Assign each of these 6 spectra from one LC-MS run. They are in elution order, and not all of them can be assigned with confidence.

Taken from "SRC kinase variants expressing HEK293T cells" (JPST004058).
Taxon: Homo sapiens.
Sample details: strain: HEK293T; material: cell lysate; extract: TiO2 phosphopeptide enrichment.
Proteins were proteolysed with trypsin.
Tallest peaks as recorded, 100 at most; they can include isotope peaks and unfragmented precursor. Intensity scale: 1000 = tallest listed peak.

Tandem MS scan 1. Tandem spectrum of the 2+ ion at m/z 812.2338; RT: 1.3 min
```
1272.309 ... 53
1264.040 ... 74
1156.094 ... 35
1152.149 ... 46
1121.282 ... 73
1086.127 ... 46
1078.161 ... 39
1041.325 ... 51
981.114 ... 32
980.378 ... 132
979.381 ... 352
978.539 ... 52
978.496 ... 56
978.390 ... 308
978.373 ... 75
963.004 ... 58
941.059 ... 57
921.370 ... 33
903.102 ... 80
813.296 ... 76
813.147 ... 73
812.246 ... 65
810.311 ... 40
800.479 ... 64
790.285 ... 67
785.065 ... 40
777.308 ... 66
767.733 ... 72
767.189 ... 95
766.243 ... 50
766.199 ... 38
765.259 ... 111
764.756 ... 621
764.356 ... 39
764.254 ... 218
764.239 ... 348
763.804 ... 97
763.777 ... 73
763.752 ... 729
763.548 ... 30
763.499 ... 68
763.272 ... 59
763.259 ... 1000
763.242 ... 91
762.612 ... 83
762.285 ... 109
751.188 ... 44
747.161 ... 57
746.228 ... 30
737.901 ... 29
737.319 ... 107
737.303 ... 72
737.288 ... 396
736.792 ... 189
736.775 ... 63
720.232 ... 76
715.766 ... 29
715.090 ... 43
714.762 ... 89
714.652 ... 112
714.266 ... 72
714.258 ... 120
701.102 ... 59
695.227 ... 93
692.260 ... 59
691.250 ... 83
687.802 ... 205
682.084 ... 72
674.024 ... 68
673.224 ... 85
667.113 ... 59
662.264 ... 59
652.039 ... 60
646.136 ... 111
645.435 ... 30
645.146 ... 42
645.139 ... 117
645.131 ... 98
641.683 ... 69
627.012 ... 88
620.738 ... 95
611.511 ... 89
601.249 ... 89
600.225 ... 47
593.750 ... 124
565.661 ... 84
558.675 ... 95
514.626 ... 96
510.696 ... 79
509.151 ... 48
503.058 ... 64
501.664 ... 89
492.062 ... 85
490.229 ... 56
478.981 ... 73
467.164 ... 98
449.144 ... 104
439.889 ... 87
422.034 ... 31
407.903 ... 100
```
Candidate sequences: no confident match

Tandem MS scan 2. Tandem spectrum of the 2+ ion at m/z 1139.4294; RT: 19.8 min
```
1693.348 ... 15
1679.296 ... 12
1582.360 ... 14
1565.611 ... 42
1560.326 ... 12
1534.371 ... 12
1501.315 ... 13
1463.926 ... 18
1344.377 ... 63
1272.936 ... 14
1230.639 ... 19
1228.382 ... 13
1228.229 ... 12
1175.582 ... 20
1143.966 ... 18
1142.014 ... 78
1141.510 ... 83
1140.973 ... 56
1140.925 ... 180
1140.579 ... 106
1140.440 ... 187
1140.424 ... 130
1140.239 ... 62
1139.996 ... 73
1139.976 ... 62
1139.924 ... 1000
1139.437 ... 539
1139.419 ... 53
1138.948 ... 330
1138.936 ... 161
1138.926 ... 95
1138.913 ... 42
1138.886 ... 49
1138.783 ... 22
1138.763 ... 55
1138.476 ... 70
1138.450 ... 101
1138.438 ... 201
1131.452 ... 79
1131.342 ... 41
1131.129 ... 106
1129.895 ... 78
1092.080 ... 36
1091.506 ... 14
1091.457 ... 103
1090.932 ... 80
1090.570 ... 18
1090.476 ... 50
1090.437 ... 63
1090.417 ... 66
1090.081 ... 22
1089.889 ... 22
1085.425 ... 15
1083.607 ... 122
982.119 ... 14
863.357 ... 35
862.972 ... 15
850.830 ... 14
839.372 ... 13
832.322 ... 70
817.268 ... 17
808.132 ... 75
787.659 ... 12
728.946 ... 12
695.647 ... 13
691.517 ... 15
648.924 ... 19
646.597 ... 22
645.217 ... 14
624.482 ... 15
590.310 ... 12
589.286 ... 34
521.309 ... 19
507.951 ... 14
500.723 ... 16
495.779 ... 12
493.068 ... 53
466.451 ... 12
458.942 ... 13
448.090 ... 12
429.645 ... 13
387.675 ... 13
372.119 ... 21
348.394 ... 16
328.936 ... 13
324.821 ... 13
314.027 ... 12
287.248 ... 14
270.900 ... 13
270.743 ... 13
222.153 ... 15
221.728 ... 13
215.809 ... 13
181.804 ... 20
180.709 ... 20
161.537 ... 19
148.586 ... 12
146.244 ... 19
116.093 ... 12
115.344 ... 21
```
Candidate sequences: none found

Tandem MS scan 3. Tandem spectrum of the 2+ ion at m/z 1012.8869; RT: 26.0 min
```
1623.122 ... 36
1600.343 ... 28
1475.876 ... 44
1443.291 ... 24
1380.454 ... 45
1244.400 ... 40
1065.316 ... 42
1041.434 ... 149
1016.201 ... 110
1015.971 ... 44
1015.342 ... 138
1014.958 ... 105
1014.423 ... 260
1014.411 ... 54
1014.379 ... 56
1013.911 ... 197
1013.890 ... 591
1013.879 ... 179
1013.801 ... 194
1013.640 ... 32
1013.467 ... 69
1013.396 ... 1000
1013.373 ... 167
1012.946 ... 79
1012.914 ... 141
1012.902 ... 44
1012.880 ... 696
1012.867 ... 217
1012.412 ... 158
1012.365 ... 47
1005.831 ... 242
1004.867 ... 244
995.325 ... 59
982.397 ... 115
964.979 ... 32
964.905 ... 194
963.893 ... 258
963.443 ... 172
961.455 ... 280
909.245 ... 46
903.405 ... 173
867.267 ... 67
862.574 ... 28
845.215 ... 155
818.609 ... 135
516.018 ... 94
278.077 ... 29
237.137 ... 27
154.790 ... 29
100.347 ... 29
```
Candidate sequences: unassigned

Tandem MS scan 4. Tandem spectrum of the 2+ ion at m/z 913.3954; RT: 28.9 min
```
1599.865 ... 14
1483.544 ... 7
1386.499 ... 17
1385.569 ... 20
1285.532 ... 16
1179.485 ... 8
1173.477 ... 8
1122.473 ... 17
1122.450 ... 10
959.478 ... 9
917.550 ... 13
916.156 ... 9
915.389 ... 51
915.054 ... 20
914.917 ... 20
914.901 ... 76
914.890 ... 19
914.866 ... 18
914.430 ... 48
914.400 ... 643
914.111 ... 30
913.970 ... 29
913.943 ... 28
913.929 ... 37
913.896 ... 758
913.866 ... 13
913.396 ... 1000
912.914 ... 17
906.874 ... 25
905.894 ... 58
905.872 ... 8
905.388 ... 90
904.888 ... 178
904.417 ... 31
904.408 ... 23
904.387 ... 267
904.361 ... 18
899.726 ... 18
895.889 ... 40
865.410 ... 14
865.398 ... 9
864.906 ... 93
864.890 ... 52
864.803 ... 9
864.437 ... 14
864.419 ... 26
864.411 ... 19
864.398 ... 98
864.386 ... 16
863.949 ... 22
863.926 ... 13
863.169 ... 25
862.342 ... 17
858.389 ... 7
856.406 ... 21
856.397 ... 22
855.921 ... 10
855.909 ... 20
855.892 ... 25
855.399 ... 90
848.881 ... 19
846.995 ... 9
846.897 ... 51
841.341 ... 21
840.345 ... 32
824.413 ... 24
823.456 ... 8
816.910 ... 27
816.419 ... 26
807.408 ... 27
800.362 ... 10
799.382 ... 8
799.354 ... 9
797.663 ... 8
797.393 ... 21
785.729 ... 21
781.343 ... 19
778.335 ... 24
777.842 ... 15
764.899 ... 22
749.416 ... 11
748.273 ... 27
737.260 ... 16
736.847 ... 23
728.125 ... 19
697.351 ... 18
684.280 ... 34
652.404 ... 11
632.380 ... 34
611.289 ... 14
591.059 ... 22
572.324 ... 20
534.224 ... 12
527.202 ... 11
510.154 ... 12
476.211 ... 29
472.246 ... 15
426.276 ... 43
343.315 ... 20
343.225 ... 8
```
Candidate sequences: unidentified

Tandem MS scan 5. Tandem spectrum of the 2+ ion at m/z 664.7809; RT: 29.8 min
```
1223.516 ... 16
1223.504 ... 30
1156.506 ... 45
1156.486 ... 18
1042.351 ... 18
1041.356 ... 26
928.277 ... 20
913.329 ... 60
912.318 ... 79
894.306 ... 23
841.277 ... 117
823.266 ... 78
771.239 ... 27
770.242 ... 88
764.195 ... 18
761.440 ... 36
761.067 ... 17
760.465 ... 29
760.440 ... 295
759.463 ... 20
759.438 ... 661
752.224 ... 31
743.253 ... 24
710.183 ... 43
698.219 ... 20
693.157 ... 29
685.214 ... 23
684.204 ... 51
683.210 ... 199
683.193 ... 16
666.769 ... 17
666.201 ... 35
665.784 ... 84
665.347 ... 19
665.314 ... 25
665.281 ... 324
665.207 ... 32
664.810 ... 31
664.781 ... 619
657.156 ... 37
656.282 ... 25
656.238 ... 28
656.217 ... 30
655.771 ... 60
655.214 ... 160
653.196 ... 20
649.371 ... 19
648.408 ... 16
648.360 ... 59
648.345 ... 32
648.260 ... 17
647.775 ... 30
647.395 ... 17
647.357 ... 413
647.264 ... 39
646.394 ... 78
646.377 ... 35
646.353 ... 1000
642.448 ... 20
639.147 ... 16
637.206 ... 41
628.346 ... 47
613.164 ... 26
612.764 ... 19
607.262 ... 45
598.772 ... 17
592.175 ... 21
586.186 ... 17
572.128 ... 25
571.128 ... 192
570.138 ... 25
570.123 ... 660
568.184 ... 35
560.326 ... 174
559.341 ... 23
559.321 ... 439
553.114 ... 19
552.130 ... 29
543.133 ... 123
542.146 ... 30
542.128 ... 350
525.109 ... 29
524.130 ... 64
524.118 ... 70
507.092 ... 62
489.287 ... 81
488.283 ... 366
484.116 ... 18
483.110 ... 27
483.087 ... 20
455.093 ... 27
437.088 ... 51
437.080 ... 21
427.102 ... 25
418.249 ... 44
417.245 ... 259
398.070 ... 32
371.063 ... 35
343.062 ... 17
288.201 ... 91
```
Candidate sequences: unknown

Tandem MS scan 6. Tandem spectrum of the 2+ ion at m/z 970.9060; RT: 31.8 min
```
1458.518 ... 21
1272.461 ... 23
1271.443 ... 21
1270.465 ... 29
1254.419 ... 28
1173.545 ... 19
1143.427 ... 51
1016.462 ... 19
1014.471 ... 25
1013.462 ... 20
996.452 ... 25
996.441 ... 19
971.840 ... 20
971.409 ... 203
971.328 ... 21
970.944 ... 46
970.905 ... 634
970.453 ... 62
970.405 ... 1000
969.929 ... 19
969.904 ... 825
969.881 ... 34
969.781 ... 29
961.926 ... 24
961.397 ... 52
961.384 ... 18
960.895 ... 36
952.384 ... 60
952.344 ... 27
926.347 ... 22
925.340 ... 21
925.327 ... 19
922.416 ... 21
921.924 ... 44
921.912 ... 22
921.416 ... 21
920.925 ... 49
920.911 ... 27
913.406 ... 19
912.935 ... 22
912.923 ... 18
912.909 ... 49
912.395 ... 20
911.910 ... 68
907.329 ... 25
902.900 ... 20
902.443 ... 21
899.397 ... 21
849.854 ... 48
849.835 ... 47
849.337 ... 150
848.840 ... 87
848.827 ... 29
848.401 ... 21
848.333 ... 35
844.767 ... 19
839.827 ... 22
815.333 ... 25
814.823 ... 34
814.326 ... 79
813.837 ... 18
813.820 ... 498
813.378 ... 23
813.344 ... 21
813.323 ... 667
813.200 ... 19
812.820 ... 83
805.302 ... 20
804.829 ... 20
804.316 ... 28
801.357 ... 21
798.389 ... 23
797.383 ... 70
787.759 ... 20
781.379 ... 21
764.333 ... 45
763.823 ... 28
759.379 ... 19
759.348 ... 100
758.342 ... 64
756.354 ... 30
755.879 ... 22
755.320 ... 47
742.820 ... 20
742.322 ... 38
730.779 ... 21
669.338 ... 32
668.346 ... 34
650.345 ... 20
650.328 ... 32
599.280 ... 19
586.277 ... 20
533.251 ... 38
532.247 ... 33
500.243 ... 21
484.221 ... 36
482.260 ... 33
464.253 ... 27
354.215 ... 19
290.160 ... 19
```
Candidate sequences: not identified